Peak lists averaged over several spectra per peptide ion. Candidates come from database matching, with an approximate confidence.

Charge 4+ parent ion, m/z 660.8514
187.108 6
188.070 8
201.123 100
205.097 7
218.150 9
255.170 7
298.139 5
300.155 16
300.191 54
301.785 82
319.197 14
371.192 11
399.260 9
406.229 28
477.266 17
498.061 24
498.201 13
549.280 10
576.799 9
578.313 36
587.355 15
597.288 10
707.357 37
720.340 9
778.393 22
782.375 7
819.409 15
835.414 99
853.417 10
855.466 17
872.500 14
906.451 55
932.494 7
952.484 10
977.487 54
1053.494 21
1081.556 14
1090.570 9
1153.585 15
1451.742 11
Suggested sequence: SLVVADRNPEAIADVIAAGAETASTAK - 0.99
Formula: C112H190N32O41
Calculated mass: 2639.3766 Da
Share of listed intensity explained: 70%
Bonds covered: 18 of 26
Taxon: Escherichia coli
Order not fixed by the main ion series: S1-L2, A5-N8, P9-E10, I12-D14, A26-K27
Ion assignments:
187.108 6 ?
188.070 8 ?
201.123 100 b2
205.097 7 ?
218.150 9 y2
255.170 7 ?
298.139 5 PEA internal
300.155 16 IAD internal
300.191 54 b3
301.785 82 ?
319.197 14 y3
371.192 11 AIAD internal
399.260 9 b4
406.229 28 y4
477.266 17 y5
498.061 24 ?
498.201 13 ?
549.280 10 ?
576.799 9 b11++
578.313 36 y6
587.355 15 ?
597.288 10 PEAIAD internal
707.357 37 y7
720.340 9 ?
778.393 22 y8
782.375 7 ?
819.409 15 ?
835.414 99 y9
853.417 10 ?
855.466 17 b8
872.500 14 ?
906.451 55 y10
932.494 7 ?
952.484 10 ?
977.487 54 y11
1053.494 21 ?
1081.556 14 b10
1090.570 9 y12
1153.585 15 ?
1451.742 11 b14

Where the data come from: The sample originates from Escherichia coli. Fragmentation = HCD.